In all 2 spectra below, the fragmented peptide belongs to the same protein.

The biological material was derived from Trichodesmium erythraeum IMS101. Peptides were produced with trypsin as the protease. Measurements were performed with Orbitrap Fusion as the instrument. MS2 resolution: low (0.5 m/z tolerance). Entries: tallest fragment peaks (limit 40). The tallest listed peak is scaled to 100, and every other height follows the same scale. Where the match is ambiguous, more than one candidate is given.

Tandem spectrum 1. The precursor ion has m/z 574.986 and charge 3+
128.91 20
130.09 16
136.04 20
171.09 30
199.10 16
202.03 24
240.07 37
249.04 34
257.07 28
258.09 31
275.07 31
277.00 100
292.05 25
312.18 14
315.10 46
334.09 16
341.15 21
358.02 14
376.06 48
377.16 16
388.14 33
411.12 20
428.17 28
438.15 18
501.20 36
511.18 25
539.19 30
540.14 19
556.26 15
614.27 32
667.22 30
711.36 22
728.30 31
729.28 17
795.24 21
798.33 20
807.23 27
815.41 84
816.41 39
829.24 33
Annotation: {"275.07": "y2", "388.14": "y3", "501.20": "y4", "614.27": "y5", "728.30": "y6", "815.41": "y7", "277.00": "b2", "376.06": "b3", "539.19": "b4", "667.22": "b5", "334.09": "b5(2+)", "795.24": "b6", "257.07": "y2-H2O", "258.09": "y2-NH3", "711.36": "y6-NH3", "798.33": "y7-NH3", "358.02": "b3-H2O", "249.04": "a2", "511.18": "a4", "136.04": "immonium Y", "377.16": "b3 iso1", "729.28": "y6 iso1", "816.41": "y7 iso1"}
Top hit: FEVYQQLSNLLIQK
Confidence in the match: confident

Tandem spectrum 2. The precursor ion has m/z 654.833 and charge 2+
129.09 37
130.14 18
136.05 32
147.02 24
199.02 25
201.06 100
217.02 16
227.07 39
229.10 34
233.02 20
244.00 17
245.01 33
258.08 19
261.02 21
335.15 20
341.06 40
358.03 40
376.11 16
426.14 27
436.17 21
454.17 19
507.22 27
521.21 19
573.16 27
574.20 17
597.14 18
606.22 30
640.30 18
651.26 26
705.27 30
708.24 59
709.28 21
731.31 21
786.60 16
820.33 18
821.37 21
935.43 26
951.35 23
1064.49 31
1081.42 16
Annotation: {"147.02": "y1", "376.11": "y3", "651.26": "y5", "708.24": "y6", "821.37": "y7", "935.43": "y8", "1064.49": "y9", "245.01": "b2", "129.09": "y1-H2O", "258.08": "y2-NH3", "227.07": "b2-H2O", "640.30": "b6-H2O", "217.02": "a2", "709.28": "y6 iso1"}
Top hit: FPENIGFQTQK
Confidence in the match: confident

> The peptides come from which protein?
Tetratricopeptide TPR_2 (Tery_0626, Q118K6).